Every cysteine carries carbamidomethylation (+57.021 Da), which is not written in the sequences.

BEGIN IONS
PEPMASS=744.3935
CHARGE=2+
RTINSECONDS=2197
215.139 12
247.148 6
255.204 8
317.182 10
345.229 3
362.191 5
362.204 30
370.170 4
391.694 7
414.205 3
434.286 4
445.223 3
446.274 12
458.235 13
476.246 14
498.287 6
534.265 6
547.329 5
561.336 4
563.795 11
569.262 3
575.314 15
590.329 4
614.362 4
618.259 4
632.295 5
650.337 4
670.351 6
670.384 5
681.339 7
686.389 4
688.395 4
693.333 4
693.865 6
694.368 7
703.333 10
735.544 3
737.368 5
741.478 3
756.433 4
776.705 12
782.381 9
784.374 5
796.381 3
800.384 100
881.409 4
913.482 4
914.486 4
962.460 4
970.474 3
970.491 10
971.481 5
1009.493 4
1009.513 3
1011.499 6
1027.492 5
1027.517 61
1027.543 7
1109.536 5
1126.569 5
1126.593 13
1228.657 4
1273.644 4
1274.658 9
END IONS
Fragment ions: 458.235 is y4; 632.295 is y6 +SS; 703.333 is y7 +A; 800.384 is y8 +P; 913.482 is y9 +L; 970.491 is y10 +G; 1027.517 is y11 +G; 1126.593 is y12 +V; 563.795 is y12++; 1273.644 is y13 +F; 693.865 is y14++ +L; 215.139 is b2 +TL; 362.204 is b3 +F; 575.314 is b6 +VGG; 688.395 is b7 +L; 782.381 is y8-H2O; 391.694 is y8-H2O++; 1009.513 is y11-H2O; 670.384 is b7-H2O; 694.368 is y14++ iso1; 914.486 is y9 iso1
Top hit: TLFVGGLPASSHSSK, probability 99%
PTMs: none
Theoretical neutral mass: 1486.7780 Da
Cleavages seen: 10 of 14
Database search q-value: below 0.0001
Protein: Laminin subunit alpha-5 (LAMA5, O15230)
Residues: 3466-3480
Residues whose order the peaks leave open: H12-K15

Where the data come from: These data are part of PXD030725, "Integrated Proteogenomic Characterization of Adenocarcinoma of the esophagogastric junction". The sample derives from Homo sapiens. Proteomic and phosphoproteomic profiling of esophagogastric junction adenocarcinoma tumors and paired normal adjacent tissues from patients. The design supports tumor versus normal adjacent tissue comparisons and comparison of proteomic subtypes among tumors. Experimental condition: material: esophagogastric junction tissue. Protease: trypsin. What were the spectra measured on? autoflex.